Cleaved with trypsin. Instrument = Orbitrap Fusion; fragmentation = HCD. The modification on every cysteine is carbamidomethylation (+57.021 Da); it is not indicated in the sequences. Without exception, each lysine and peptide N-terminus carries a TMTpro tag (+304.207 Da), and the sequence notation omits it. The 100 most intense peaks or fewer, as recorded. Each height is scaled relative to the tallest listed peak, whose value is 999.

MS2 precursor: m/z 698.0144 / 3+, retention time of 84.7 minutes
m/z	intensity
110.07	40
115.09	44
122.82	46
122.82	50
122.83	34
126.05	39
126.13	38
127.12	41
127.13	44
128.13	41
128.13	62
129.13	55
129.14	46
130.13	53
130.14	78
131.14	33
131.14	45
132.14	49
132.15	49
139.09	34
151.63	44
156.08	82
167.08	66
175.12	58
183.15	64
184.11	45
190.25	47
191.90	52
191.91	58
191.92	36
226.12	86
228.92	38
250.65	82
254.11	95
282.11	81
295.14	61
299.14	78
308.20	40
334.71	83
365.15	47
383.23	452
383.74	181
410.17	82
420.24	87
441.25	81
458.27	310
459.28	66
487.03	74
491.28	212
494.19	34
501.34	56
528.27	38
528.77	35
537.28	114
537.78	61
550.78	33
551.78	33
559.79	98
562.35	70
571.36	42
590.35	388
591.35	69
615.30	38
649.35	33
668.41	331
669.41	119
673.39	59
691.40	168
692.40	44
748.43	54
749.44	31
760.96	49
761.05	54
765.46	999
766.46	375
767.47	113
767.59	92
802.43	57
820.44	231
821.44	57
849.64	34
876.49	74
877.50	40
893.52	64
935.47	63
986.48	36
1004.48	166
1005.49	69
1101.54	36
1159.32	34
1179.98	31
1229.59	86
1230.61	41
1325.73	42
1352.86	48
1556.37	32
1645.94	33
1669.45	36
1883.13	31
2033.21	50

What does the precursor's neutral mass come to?
The expression (m/z − 1.00728) × 3 evaluates to 2091.021 Da.

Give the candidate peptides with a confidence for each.
DAVTEDS(+79.97)PQPPLPSVR
Assignment confidence: 0.99
Alternatives: n/a

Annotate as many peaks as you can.
reporter (126.13); reporter (127.12); reporter (127.13); reporter (128.13); reporter (128.13); reporter (129.13); reporter (129.14); reporter (130.13); reporter (130.14); reporter (131.14); reporter (131.14); reporter (132.14); reporter (132.15); y1 (175.12); internal-PQ (226.12); internal-PPL (308.20); y6²⁺ (334.71); y7²⁺ (383.23); y7²⁺+i (383.74); b1 (420.24); y4-NH3 (441.25); y4 (458.27); y4+i (459.28); b2 (491.28); a3 (562.35); y5 (571.36); b3 (590.35); internal-PPLPSV (591.35); y6 (668.41); y6+i (669.41); b4-H2O (673.39); b4 (691.40); b4+i (692.40); y7-NH3 (748.43); y7-NH3+i (749.44); y7 (765.46); y7+i (766.46); y7+2i (767.47); b5-H2O (802.43); b5 (820.44); b5+i (821.44); y8-NH3 (876.49); y8-NH3+i (877.50); y8 (893.52); b6 (935.47); b7-H3PO4 (1004.48); b7-H3PO4+i (1005.49); b8-H3PO4 (1101.54); b9-H3PO4 (1229.59); b9-H3PO4+i (1230.61)

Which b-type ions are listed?
b1, b2, b3, b4, b5 and b6.

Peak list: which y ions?
y1, y4, y5, y6, y7 and y8.

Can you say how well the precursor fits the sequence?
Calc. m/z 698.0143, error +0.2 ppm.